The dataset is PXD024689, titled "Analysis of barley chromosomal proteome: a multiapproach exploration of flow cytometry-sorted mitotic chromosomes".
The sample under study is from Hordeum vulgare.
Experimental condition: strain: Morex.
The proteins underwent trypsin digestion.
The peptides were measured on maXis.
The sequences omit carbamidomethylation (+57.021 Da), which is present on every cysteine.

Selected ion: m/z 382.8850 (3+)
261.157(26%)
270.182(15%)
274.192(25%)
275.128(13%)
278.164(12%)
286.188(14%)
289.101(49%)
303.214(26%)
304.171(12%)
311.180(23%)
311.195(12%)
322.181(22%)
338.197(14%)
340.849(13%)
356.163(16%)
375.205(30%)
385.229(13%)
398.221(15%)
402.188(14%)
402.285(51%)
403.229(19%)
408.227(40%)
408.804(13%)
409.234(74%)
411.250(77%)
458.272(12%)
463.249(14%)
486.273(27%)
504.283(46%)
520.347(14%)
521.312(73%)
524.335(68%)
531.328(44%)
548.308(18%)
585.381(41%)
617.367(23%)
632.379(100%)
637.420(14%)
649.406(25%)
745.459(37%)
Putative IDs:
#1 LGACLTEVRK [99%]
Precursor error: +9.1 ppm
Cleavages seen: 5 of 9
Organism: Hordeum vulgare
Measured neutral mass: 1145.633 Da
Order taken from the database: L1-C4, R9-K10
Fragment ions: 286.188 [y2-NH3], 289.101 [internal GAC], 303.214 [y2], 402.188 [b4], 402.285 [y3], 486.273 [internal TEVR], 531.328 [y4], 632.379 [y5], 745.459 [y6]